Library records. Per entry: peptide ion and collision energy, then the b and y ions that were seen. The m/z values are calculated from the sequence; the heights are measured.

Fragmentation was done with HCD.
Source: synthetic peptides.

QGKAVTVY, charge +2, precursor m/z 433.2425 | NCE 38
182.081=100 [y1]
186.087=3 [b2]
281.150=9 [y2]
314.182=6 [b3]
385.219=8 [b4]
484.288=7 [b5]
585.336=10 [b6]
684.404=2 [b7]

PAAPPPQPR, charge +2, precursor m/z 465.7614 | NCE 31
169.097=58 [b2]
175.119=1 [y1]
240.134=41 [b3]
249.145=3 [y4++]
272.172=2 [y2]
297.672=23 [y5++]
337.187=5 [b4]
346.198=86 [y6++]
381.716=5 [y7++]
434.240=1 [b5]
497.283=14 [y4]
594.336=47 [y5]
691.389=100 [y6]
762.426=39 [y7]
833.463=25 [y8]

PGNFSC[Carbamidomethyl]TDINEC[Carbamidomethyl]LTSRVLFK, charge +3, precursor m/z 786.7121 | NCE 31
147.113=72 [y1]
155.081=43 [b2]
269.124=91 [b3]
294.181=57 [y2]
416.193=14 [b4]
683.861=16 [y11++]
740.403=15 [y12++]
848.440=14 [y14++]
850.515=40 [y7]
879.330=42 [b8]
926.901=14 [b16++]
928.456=64 [y15++]
971.972=100 [y16++]
992.414=11 [b9]
1045.506=42 [y17++]
1102.527=31 [y18++]
1123.629=35 [y9]
1131.038=51 [y19++]
1366.715=12 [y11]

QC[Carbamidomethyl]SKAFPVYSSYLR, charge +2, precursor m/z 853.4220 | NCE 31
175.119=8 [y1]
288.203=2 [y2]
289.096=13 [b2]
376.129=5 [b3]
451.266=1 [y3]
492.761=1 [y8++]
504.223=3 [b4]
538.298=3 [y4]
566.295=1 [y9++]
575.261=5 [b5]
625.330=6 [y5]
665.861=2 [y11++]
709.377=3 [y12++]
722.329=9 [b6]
788.394=10 [y6]
789.393=8 [y13++]
887.462=4 [y7]
918.450=1 [b8]
984.515=100 [y8]
1081.514=1 [b9]
1131.583=40 [y9]
1202.620=33 [y10]
1330.715=7 [y11]
1417.747=13 [y12]
1577.778=1 [y13]

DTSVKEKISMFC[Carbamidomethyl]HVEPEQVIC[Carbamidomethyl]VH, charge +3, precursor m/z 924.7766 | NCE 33
156.077=100 [y1]
217.082=8 [b2]
255.145=21 [y2]
304.114=8 [b3]
403.182=2 [b4]
415.176=29 [y3]
491.245=2 [y8++]
528.260=13 [y4]
627.328=4 [y5]
660.320=14 [b6]
673.830=5 [y11++]
755.387=3 [y6]
782.368=19 [b13++]
788.415=5 [b7]
831.903=10 [b14++]
896.424=20 [b15++]
901.499=4 [b8]
936.416=4 [y15++]
981.482=22 [y8]
992.958=3 [y16++]
1009.471=4 [b17++]
1073.501=6 [b18++]
1110.525=9 [y9]
1119.571=2 [b10]
1121.526=3 [y18++]
1123.035=10 [b19++]
1179.577=3 [b20++]
1209.593=3 [y10]

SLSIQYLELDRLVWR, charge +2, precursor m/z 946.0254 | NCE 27
175.119=33 [y1]
201.123=11 [b2]
361.198=15 [y2]
573.351=16 [y4]
600.348=11 [y9++]
729.452=100 [y5]
745.909=11 [y11++]
1162.599=27 [b10]
1362.753=12 [y10]
1530.853=23 [b13]
1716.932=24 [b14]

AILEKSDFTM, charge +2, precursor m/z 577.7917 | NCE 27
150.058=60 [y1]
185.128=61 [b2]
251.106=37 [y2]
298.213=11 [b3]
379.208=1 [b7++]
398.174=1 [y3]
427.255=5 [b4]
452.742=1 [b8++]
485.731=12 [y8++]
503.266=4 [b9++]
513.201=1 [y4]
542.273=1 [y9++]
555.350=2 [b5]
600.233=1 [y5]
642.382=2 [b6]
728.328=19 [y6]
757.409=8 [b7]
857.371=34 [y7]
904.477=25 [b8]
970.455=100 [y8]
1005.525=15 [b9]
1083.539=1 [y9]

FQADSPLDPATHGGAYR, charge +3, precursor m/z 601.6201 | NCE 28
175.119=10 [y1]
276.134=67 [b2]
330.664=5 [y6++]
338.182=2 [y2]
347.171=13 [b3]
381.188=3 [y7++]
462.198=5 [b4]
465.233=64 [y9++]
466.241=11 [y4]
522.747=14 [y10++]
523.262=17 [y5]
549.230=5 [b5]
579.289=6 [y11++]
627.815=61 [y12++]
660.321=12 [y6]
671.331=45 [y13++]
728.844=27 [y14++]
761.369=8 [y7]
764.363=100 [y15++]
828.392=4 [y16++]
874.394=5 [b8]
929.459=43 [y9]
1044.486=8 [y10]

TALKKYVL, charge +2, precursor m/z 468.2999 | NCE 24
132.102=31 [y1]
173.092=74 [b2]
231.170=16 [y2]
286.176=10 [b3]
353.218=4 [b6++]
382.257=66 [y6++]
402.753=100 [b7++]
417.776=31 [y7++]
522.329=12 [y4]
542.366=10 [b5]
650.424=39 [y5]
705.429=20 [b6]
763.508=71 [y6]
804.498=32 [b7]

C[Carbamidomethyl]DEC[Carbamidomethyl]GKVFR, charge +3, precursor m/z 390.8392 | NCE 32
175.119=100 [y1]
276.065=3 [b2]
303.690=13 [y5++]
322.187=45 [y2]
383.705=35 [y6++]
421.256=64 [y3]
448.226=11 [y7++]
505.740=22 [y8++]
549.351=10 [y4]
606.372=42 [y5]
766.403=17 [y6]

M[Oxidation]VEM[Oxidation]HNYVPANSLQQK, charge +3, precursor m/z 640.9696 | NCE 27
147.113=1 [y1]
247.111=3 [b2]
275.171=1 [y2]
376.154=1 [b3]
387.649=9 [b6++]
403.230=2 [y3]
443.243=44 [y8++]
469.181=52 [b7++]
492.777=1 [y9++]
516.314=2 [y4]
518.715=6 [b8++]
567.241=1 [b9++]
603.346=3 [y5]
660.248=1 [b5]
699.860=1 [y12++]
703.297=1 [b12++]
717.389=9 [y6]
774.291=6 [b6]
788.426=7 [y7]
837.899=2 [y14++]
885.479=100 [y8]
937.354=24 [b7]
984.547=3 [y9]
1036.423=17 [b8]

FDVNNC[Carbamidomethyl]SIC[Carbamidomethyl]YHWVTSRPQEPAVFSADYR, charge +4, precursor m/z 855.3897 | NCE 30
175.119=6 [y1]
263.103=76 [b2]
338.182=100 [y2]
362.171=13 [b3]
379.677=2 [y6++]
453.209=1 [y3]
476.214=7 [b4]
513.256=1 [y9++]
524.246=2 [y4]
590.257=6 [b5]
611.278=6 [y5]
690.333=1 [y12++]
716.020=5 [y18+++]
750.288=2 [b6]
758.347=7 [y6]
768.384=2 [y13++]
770.375=3 [y19+++]
811.900=5 [y14++]
823.718=17 [y20+++]
857.415=2 [y7]
861.413=10 [y21+++]
862.424=25 [y15++]
890.424=21 [y22+++]
911.958=20 [y16++]
928.452=2 [y8]
943.767=21 [y23+++]
981.782=19 [y24+++]
1004.997=25 [y17++]
1019.796=24 [y25+++]
1025.505=6 [y9]
1052.819=7 [y26+++]
1073.527=12 [y18++]
1091.161=3 [y27+++]
1155.059=7 [y19++]
1235.074=11 [y20++]
1291.616=3 [y21++]
1335.132=3 [y22++]
1379.659=3 [y12]

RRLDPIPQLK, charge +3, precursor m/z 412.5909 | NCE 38
147.113=11 [y1]
157.108=7 [b2++]
213.650=2 [b3++]
260.197=7 [y2]
271.164=100 [b4++]
313.210=3 [b2]
319.690=13 [b5++]
376.232=38 [b6++]
388.255=2 [y3]
424.759=9 [b7++]
426.294=2 [b3]
485.308=18 [y4]
488.788=8 [b8++]
541.320=16 [b4]
598.392=1 [y5]
638.373=1 [b5]
695.445=1 [y6]
751.457=4 [b6]
848.510=1 [b7]
976.569=1 [b8]